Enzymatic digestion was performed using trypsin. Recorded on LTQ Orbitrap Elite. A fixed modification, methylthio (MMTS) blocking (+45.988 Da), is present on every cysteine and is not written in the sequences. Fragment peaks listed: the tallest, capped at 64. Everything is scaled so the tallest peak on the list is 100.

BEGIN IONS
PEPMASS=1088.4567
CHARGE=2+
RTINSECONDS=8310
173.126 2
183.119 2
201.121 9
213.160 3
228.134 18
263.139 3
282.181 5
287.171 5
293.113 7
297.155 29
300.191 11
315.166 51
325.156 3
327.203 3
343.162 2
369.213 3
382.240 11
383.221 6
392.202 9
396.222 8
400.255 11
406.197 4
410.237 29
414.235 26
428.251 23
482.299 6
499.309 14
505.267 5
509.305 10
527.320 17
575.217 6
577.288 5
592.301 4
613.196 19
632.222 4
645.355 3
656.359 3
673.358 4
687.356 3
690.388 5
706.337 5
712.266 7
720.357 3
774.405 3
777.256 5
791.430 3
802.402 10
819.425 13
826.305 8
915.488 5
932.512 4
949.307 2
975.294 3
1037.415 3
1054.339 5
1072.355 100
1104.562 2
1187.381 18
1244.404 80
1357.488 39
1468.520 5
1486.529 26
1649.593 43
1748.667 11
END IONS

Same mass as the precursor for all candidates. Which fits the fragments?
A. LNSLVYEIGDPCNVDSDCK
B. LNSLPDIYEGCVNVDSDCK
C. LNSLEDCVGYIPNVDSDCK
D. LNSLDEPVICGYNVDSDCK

Chosen: A (LNSLVYEIGDPCNVDSDCK). In terms of matched b and y ions, the counts are 19 for A, 7 for B, 7 for C and 7 for D.

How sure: 99%
Identified fragments: y5 613.196 | y6 712.266 | y7 826.305 | y8 975.294 | y9 1072.355 | y10 1187.381 | y11 1244.404 | y12 1357.488 | y13 1486.529 | y14 1649.593 | y15 1748.667 | b2 228.134 | b3 315.166 | b4 428.251 | b5 527.320 | b6 690.388 | b7 819.425 | b8 932.512 | b10 1104.562 | y9-H2O 1054.339 | y13-H2O 1468.520 | b3-H2O 297.155 | b4-H2O 410.237 | b5-H2O 509.305 | b6-NH3 673.358 | b7-NH3 802.402 | b8-NH3 915.488 | a3 287.171 | a4 400.255 | a7 791.430 | int(LV) 213.160 | int(VY) 263.139 | int(SLV-H2O) 282.181 | int(YE) 293.113 | int(SLV) 300.191 | int(YEI) 406.197 | int(NSLV) 414.235 | int(LVYE) 505.267